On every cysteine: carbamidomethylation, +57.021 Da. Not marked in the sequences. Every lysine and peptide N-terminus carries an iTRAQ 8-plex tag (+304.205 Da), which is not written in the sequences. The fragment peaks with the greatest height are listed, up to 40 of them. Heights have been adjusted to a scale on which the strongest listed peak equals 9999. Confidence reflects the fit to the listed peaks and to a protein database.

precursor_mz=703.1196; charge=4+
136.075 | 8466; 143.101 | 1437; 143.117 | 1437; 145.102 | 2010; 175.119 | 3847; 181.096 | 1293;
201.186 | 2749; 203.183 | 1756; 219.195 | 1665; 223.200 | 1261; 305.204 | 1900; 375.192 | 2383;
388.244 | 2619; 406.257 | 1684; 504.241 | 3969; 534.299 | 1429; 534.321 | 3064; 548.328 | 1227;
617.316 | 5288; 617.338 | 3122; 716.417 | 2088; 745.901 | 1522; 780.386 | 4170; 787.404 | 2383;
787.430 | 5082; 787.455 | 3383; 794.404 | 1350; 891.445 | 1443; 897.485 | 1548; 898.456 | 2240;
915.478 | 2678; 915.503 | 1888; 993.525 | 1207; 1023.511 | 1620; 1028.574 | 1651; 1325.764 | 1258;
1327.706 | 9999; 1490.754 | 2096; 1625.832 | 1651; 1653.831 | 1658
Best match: TQMDKDYYQLQAVLEAER (near certain, 99%)
Chemical formula: C109[13C]14H197N31[15N]2O39S; Monoisotopic mass: 2808.4578 Da; Mass error: -3.0 ppm; Bond coverage: 13 of 17; Protein's organism: Felis catus
Interpreted peaks: 136.075 (Imm-Y), 175.119 (y1), 375.192 (y3), 406.257 (b1), 504.241 (y4), 534.321 (b2), 548.328 (internal DK), 617.316 (y5), 745.901 (b7^2), 780.386 (b4), 787.430 (y7), 891.445 (b9^2), 897.485 (y8-H2O), 898.456 (y8-NH3), 915.478 (y8), 1028.574 (y9), 1327.706 (b6), 1490.754 (b7), 1625.832 (a8), 1653.831 (b8)

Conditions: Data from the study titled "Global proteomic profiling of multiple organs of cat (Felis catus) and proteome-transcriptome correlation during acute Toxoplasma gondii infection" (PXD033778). The sample originates from Felis catus. Experimental condition: time: 7 days post-infection. The enzyme used for digestion was trypsin. The measurements were made on TripleTOF 5600.